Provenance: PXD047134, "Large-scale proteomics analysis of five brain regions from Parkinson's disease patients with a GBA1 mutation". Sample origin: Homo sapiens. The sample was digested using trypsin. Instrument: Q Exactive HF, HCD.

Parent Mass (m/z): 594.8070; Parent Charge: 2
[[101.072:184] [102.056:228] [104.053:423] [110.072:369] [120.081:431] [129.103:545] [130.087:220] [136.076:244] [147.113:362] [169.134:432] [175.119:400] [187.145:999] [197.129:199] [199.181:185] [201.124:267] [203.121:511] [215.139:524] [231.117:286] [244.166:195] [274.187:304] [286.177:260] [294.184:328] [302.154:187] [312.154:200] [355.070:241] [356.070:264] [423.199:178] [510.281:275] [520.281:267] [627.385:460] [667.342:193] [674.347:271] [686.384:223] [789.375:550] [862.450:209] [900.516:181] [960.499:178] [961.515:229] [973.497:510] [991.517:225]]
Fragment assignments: 147.113 [y(1)], 294.184 [y(2)], 520.281 [y(4)], 667.342 [y(5)], 960.499 [y(8)], 423.199 [b(4)], 129.103 [y(1)-H2O], 130.087 [y(1)-NH3], 201.124 [a(2)], 102.056 [E immonium], 110.072 [H immonium], 120.081 [F immonium]
Best candidate: VEGHVFPEFK, firm
Monoisotopic mass: 1187.5975 Da
Mass error: +1.6 ppm
Explained intensity: 28%
Bond coverage: 6 of 9
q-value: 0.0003
Protein match: Hepatocyte growth factor-regulated tyrosine kinase substrate (HGS, O14964)
Location: 137-146
Protein's organism: Homo sapiens
Order not shown by the fragments: V1-E2, G3-H4, P7-E8